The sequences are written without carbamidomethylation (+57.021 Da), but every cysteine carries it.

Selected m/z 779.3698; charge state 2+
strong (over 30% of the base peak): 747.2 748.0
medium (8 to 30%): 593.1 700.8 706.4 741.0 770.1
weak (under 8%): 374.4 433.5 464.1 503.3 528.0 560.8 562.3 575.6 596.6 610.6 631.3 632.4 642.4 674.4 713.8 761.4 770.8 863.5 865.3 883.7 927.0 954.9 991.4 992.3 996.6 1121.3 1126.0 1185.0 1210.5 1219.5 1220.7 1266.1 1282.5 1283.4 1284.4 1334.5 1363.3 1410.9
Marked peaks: 503.3 (y4), 631.3 (y5), 562.3 (b4), 593.1 (b9++), 642.4 (b10++), 706.4 (b11++), 770.1 (prec-H2O++)
Suggested sequence: RM[Oxidation]EELHN[Deamidated]QEVQK
How sure: 85%
Could also be: RM[Oxidation]EELHNQ[Deamidated]EVQK 15%
Calculated mass: 1556.7253 Da | Precursor mass error: -0.2 ppm | Share of listed intensity explained: 16%

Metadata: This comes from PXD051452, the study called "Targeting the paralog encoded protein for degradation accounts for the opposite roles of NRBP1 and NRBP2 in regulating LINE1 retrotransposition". Sample from Homo sapiens. Sample details: strain: MCF-7; material: cells; extract: immunoprecipitate, in-gel trypsin digest. The proteins were cleaved with trypsin. Expect fragment mass errors of up to 0.5 m/z.